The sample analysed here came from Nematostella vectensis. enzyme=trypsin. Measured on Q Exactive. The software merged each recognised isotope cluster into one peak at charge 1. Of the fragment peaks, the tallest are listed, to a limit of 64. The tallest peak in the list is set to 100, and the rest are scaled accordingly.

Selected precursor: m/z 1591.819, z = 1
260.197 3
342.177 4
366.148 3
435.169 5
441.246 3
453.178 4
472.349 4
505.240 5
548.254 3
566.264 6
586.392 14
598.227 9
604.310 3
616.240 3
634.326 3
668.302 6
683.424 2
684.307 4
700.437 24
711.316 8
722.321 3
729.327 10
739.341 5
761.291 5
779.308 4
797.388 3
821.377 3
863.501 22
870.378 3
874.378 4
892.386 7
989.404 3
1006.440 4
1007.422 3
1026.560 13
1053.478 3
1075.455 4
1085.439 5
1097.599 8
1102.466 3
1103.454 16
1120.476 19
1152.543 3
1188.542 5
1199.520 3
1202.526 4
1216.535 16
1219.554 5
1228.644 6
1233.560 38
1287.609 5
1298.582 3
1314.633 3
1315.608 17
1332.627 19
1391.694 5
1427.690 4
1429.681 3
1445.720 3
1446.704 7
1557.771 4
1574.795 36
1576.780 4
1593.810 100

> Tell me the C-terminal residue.
Lysine, K.

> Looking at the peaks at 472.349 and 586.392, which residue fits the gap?
Difference 114.043, in line with asparagine (N) (residue mass 114.043).

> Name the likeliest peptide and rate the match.
LSYMAYYNNLVLK (confidence 99%)

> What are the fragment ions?
1233.560 b(10); 1574.795 precursor-NH3; 700.437 y(6); 863.501 y(7); 1120.476 b(9); 1332.627 b(11); 1315.608 b(11)-NH3; 1216.535 b(10)-NH3; 1103.454 b(9)-NH3; 586.392 y(5); 1026.560 y(8); 729.327 b(6); 1097.599 y(9); 711.316 b(6)-H2O; 892.386 b(7); 566.264 b(5); 1228.644 y(10); 1391.694 y(11); 505.240 internal YNNL; 472.349 y(4); 342.177 internal NNL; 1427.690 b(12)-H2O; 874.378 b(7)-H2O; 1006.440 b(8); 453.178 internal SYMA; 989.404 b(8)-NH3; 1102.466 b(9)-H2O; 441.246 internal NNLV; 1445.720 b(12); 260.197 y(2); 366.148 internal YMA; 1314.633 b(11)-H2O

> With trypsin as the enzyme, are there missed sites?
Missed cleavages: none.

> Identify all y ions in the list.
y2, y4, y5, y6, y7, y8, y9, y10 and y11.

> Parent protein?
Vitellogenin (NEMVEDRAFT_v1g205229, A7S177), residues 677 to 689.

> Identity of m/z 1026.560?
The peak at m/z 1026.560 is assigned to y(8), which represents the last 8 residues (YYNNLVLK), charge 1+.